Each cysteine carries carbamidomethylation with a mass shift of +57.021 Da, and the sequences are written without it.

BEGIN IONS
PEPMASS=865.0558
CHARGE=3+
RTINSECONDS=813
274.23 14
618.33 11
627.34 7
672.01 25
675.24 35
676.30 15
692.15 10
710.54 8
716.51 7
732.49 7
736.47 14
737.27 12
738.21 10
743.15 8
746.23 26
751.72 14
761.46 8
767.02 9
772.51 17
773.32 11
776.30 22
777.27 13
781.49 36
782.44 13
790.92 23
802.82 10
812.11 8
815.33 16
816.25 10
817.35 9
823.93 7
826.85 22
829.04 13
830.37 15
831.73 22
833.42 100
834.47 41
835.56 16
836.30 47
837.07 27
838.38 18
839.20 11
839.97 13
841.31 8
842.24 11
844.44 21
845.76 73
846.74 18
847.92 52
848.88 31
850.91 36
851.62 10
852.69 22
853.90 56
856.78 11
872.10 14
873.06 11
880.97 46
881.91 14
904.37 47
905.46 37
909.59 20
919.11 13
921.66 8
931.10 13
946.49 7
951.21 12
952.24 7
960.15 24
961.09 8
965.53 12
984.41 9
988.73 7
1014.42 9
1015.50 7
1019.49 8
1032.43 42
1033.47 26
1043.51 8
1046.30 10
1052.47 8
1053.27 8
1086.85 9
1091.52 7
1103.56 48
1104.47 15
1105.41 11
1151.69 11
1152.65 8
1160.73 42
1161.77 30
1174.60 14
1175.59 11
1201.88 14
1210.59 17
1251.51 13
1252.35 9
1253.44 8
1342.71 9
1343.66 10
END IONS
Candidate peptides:
  GLKEQCTGGCCPAAAQAGTGQTDVR [secure, 99%]
Modified residues: only the fixed ones
Formula: C101H169N35O39S3
Monoisotopic mass: 2592.1479 Da
Explained intensity: 51%
Bonds covered: 14 of 24
Protein match: Tenascin XB (TNXB, A0A9L0RCA7)
Species: Equus caballus
Precursor neutral mass: 2592.146 Da
Order taken from the database: G1-Q5, C6-G9, P12-A13, T22-D23, V24-R25
Fragment ions: y8 833.42 | b16 2+ 845.76 | y11 1103.56 | b16-H2O 2+ 836.30 | y9 904.37 | b17 2+ 880.97 | b23 2+ 1160.73 | y10 1032.43 | y8 13C 834.47 | b15 2+ 781.49 | y6 675.24 | y10 13C 1033.47 | b14 2+ 746.23 | y14 2+ 672.01 | b19 2+ 960.15 | y7 776.30 | y16 2+ 831.73 | b18 2+ 909.59 | y8-H2O 815.33 | y6 13C 676.30 | y11 13C 1104.47 | y12 1174.60 | y2 274.23 | y15 2+ 751.72 | y7 13C 777.27 | b11 1251.51 | y5 618.33 | y12 13C 1175.59 | y8-H2O 13C 816.25 | y10-H2O 1014.42 | y14 1342.71 | b11 13C 1252.35 | b21-H2O 2+ 1043.51 | b21 2+ 1052.47 | b13 2+ 710.54 | y20 2+ 1019.49 | b10 1091.52

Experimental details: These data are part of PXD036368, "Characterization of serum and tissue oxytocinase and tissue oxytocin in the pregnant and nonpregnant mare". Derived from Equus caballus. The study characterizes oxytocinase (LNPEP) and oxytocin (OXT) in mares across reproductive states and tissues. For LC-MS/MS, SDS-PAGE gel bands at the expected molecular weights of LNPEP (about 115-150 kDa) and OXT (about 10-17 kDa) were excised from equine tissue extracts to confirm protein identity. Protein cleavage by trypsin. The data come from Orbitrap Fusion. Fragment masses are of low resolution, good to about 0.5 m/z.